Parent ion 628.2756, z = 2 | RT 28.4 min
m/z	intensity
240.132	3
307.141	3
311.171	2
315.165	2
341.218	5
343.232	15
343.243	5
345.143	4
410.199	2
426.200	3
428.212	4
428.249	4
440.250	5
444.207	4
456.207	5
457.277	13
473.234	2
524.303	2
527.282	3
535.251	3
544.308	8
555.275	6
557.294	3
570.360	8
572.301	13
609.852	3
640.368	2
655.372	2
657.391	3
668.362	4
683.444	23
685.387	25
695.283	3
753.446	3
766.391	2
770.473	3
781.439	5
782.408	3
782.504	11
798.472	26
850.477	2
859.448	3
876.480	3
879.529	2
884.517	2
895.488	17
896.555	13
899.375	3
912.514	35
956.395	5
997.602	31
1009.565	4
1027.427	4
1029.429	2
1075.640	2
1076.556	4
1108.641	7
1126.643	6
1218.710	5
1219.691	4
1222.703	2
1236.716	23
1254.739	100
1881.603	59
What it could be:
1. VEAGGFC(cam)EVC(cam)K | 90%
Chemical formula: C52H82N14O18S2; Calculated mass: 1254.5373 Da; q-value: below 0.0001
Matched peaks: 307.141 -> y2 | 535.251 -> y4 | 695.283 -> y5 | 899.375 -> y7 | 956.395 -> y8 | 1027.427 -> y9
Likely also present: KETNVLLNPVK (2+, m/z 627.87): 343.232 -> y3 | 457.277 -> y4 | 473.234 -> b4 | 570.360 -> y5 | 572.301 -> b5 | 683.444 -> y6 | 685.387 -> b6 | 782.504 -> y7 | 798.472 -> b7 | 896.555 -> y8 | 912.514 -> b8 | 997.602 -> y9 | 1009.565 -> b9 | 1126.643 -> y10

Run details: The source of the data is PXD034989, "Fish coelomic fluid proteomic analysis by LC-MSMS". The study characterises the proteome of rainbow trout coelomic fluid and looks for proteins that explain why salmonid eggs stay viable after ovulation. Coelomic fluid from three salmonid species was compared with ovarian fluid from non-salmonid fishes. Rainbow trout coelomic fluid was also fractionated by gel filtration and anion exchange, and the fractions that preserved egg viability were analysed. Protease used: trypsin. Spectra were acquired on timsTOF Pro.